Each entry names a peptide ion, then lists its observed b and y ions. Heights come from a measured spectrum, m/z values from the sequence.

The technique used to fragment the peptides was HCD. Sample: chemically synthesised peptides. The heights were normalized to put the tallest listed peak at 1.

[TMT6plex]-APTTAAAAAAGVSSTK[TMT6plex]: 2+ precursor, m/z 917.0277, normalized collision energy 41
301.207:1.00 b1
376.276:0.45 y1
398.260:0.06 b2
477.323:0.24 y2
499.308:0.15 b3
564.355:0.25 y3
600.355:0.27 b4
651.387:0.44 y4
671.393:0.35 b5
742.430:0.38 b6
750.456:0.09 y5
807.477:0.30 y6
813.467:0.30 b7
878.514:0.24 y7
884.504:0.25 b8
949.552:0.20 y8
955.541:0.16 b9
1020.589:0.15 y9
1026.578:0.08 b10
1083.600:0.08 b11
1091.626:0.11 y10
1162.663:0.07 y11
1182.668:0.03 b12
1233.700:0.07 y12
1334.748:0.02 y13
1532.848:0.05 y15

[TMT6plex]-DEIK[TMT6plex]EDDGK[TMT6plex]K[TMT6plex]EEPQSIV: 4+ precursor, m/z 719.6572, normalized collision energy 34
118.086:0.07 y1
231.170:0.17 y2
345.197:0.32 b1
472.794:0.09 b4++
474.240:0.29 b2
537.316:0.14 b5++
543.314:0.11 y5
573.324:0.07 b9+++
587.324:0.10 b3
594.829:0.58 b6++
652.343:1.00 b7++
692.410:0.04 b10+++
735.424:0.14 b11+++
778.438:0.34 b12+++
786.972:0.29 y10++
810.789:0.07 b13+++
844.485:0.31 y11++
853.476:0.21 b14+++
859.482:0.10 b9++
882.486:0.18 b15+++
1188.651:0.11 b6
1303.678:0.10 b7

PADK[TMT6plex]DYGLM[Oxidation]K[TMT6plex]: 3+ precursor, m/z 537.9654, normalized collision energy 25
169.097:0.14 b2
262.159:0.15 y2++
284.124:0.12 b3
318.701:0.14 y3++
321.195:0.34 b4++
347.212:0.15 y4++
376.276:0.57 y1
378.708:1.00 b5++
428.744:0.23 y5++
460.240:0.72 b6++
488.750:0.28 b7++
523.311:0.86 y2
545.293:0.40 b8++
618.810:0.12 b9++
636.395:0.24 y3
641.382:0.13 b4
664.886:0.16 y7++
693.417:0.83 y4
722.400:0.36 y8++
756.409:0.28 b5
757.918:0.18 y9++
856.480:0.29 y5
919.472:0.13 b6
971.507:0.07 y6
976.494:0.09 b7
1089.578:0.04 b8

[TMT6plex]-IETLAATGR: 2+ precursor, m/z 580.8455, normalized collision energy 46
175.119:1.00 y1
232.140:0.08 y2
333.188:0.04 y3
343.254:0.18 b1
345.201:0.10 y7++
404.225:0.03 y4
472.297:0.19 b2
475.262:0.13 y5
573.345:0.29 b3
588.346:0.09 y6
686.429:0.31 b4
689.394:0.18 y7
757.466:0.35 b5
818.437:0.17 y8
828.503:0.07 b6
929.551:0.04 b7

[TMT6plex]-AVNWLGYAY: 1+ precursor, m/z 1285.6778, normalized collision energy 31
301.207:0.30 b1
400.276:0.35 b2
514.319:0.84 b3
700.398:1.00 b4
813.482:0.73 b5
870.503:0.77 b6
1033.567:0.56 b7
1104.604:0.29 b8

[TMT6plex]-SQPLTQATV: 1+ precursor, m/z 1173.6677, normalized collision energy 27
317.202:0.10 b1
418.230:0.02 y4
445.261:1.00 b2
519.277:0.03 y5
542.314:0.06 b3
655.398:0.57 b4
729.414:0.51 y7
756.445:0.56 b5
857.473:0.09 y8
884.504:0.71 b6
955.541:0.74 b7
1056.589:0.48 b8

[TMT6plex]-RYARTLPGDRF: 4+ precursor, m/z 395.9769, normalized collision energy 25
193.639:0.22 b1++
259.496:0.11 b4+++
293.178:0.33 b5+++
296.148:0.67 y5++
322.187:0.22 y2
330.873:0.22 b6+++
420.573:1.00 b9+++
494.236:0.33 y4
591.289:0.56 y5

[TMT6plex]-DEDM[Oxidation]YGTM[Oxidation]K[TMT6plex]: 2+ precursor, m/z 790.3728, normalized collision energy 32
345.197:0.29 b1
376.276:0.22 y1
474.240:0.20 b2
523.311:0.08 y2
589.267:1.00 b3
624.359:0.04 y3
681.380:0.15 y4
844.444:0.11 y5
899.365:0.09 b5
956.387:0.04 b6
991.479:0.16 y6
1057.435:0.05 b7
1106.506:0.05 y7
1204.470:0.04 b8

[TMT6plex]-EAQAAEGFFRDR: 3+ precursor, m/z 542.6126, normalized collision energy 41
175.119:0.80 y1
223.627:0.02 y3++
290.146:0.15 y2
297.161:0.05 y4++
359.213:0.32 b1
370.696:0.04 y5++
399.206:0.46 y6++
430.250:0.50 b2
463.728:0.03 y7++
499.246:0.06 y8++
534.765:0.05 y9++
558.308:1.00 b3
593.315:0.02 y4
598.794:0.04 y10++
629.346:0.73 b4
634.313:0.21 y11++
668.846:0.03 b10++
700.383:0.29 b5
726.359:0.15 b11++
740.384:0.01 y5
797.405:0.07 y6
829.425:0.11 b6
886.447:0.11 b7
926.448:0.03 y7
997.485:0.03 y8
1033.515:0.04 b8
1068.522:0.03 y9

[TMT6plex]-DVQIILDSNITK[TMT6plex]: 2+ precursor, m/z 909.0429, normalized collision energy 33
345.197:0.67 b1
376.276:0.51 y1
444.266:0.51 b2
477.323:0.52 y2
572.324:1.00 b3
590.407:0.15 y3
685.408:0.76 b4
687.414:0.03 y10++
704.450:0.12 y4
791.482:0.69 y5
798.492:0.58 b5
906.509:0.36 y6
911.576:0.24 b6
1019.593:0.42 y7
1026.603:0.38 b7
1113.635:0.05 b8
1132.677:0.37 y8
1227.678:0.10 b9
1245.762:0.16 y9
1340.762:0.08 b10
1373.820:0.12 y10
1441.810:0.03 b11
1472.889:0.06 y11

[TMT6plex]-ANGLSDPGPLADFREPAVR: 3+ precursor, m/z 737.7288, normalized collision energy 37
175.119:0.17 y1
301.207:0.06 b1
415.250:0.03 b2
437.748:0.34 y7++
442.277:0.14 y4
472.272:0.06 b3
495.262:0.01 y8++
571.320:0.03 y5
585.356:0.05 b4
635.849:0.03 y11++
664.359:0.02 y12++
672.388:0.06 b5
712.886:1.00 y13++
770.399:0.03 y14++
787.415:0.50 b6
874.489:0.03 y7
885.455:0.01 b15++
941.489:0.04 b8
955.990:0.01 y18++
969.500:0.01 b17++
1019.034:0.01 b18++
1222.663:0.02 b11
1337.690:0.01 b12

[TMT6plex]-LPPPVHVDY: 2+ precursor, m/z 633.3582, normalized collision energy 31
182.081:0.03 y1
297.108:0.03 y2
343.254:0.31 b1
396.177:0.01 y3
435.774:0.87 b6++
440.307:0.08 b2
485.308:0.18 b7++
533.235:0.17 y4
537.360:0.02 b3
542.821:0.44 b8++
634.413:0.01 b4
729.357:0.03 y6
733.481:1.00 b5
826.409:0.06 y7
870.540:0.03 b6
923.462:0.19 y8

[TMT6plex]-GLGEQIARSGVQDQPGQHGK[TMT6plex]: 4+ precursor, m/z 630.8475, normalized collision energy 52
285.682:0.19 y3++
287.192:0.18 b1
376.276:0.22 y1
400.276:0.16 b2
426.748:0.02 y6++
433.297:1.00 y2
457.297:0.17 b3
527.814:0.04 b8++
570.356:0.18 y3
586.340:0.30 b4
599.841:0.13 b10++
649.375:0.06 b11++
713.404:0.04 b12++
714.398:0.33 b5
755.436:0.04 y5
770.918:0.15 b13++
827.482:0.07 b6
852.489:0.02 y6
898.520:0.04 b7